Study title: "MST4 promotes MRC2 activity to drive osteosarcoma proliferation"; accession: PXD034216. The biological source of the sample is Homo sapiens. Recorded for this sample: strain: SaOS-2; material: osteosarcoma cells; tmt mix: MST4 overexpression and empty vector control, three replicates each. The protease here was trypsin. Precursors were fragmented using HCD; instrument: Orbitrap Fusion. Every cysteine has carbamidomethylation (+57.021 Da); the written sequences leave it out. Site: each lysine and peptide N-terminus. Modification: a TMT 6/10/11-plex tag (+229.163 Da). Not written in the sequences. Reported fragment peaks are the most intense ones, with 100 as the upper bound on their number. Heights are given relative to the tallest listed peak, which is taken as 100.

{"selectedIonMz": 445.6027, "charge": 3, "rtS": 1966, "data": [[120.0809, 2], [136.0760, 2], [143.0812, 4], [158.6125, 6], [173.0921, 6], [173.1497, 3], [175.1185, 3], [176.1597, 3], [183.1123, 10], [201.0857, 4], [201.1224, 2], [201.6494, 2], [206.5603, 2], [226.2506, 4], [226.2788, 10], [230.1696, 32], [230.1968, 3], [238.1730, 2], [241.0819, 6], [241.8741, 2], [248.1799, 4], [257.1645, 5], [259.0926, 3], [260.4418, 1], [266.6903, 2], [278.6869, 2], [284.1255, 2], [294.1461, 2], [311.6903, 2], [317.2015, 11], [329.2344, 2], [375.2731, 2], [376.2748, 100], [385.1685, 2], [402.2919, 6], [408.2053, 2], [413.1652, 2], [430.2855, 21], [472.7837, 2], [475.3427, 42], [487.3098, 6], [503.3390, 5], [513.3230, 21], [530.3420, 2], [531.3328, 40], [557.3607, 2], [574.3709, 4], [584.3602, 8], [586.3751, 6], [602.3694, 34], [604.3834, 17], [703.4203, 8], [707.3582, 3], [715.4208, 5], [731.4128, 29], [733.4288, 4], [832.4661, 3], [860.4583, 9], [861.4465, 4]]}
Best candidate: SLTAEEVK - secure
Monoisotopic mass: 1333.7859 Da | Intensity explained: 79% | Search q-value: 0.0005 | Protein match: ATPase family AAA domain-containing protein 2 (ATAD2, Q6PL18) | Location: 969-976
Interpreted peaks: 173.09 = internal TA, 201.09 = internal AE, 230.17 = intact tag, 238.17 = y2++, 241.08 = internal EE-H2O, 259.09 = internal EE, 317.20 = b1+, 376.27 = y1+, 402.29 = a2+, 430.29 = b2+, 475.34 = y2+, 503.34 = a3+, 513.32 = b3-H2O+, 531.33 = b3+, 574.37 = a4+, 584.36 = b4-H2O+, 586.38 = y3-H2O+, 602.37 = b4+, 604.38 = y3+, 703.42 = a5+, 715.42 = y4-H2O+, 731.41 = b5+, 733.43 = y4+, 860.46 = b6+